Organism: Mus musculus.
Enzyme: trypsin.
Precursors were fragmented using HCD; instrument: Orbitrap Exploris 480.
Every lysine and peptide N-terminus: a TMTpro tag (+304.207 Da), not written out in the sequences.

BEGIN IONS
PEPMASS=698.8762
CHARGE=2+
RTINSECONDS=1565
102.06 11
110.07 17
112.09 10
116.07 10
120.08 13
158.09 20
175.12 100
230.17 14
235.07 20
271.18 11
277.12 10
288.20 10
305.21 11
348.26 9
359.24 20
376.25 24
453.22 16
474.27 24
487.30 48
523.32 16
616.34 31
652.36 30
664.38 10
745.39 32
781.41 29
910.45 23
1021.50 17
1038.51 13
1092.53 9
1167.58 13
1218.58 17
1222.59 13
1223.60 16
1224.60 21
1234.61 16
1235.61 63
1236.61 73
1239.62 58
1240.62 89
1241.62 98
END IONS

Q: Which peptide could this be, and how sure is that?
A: AFEEEQALR, confident

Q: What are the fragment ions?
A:
102.06 Imm-E
112.09 Imm-R-NH3
120.08 Imm-F
158.09 y1-NH3
175.12 y1
271.18 y2-NH3
277.12 int. FE
288.20 y2
305.21 tag ion
348.26 a1
359.24 y3
376.25 b1
487.30 y4
523.32 b2
616.34 y5
652.36 b3
745.39 y6
781.41 b4
910.45 b5
1021.50 y8
1038.51 b6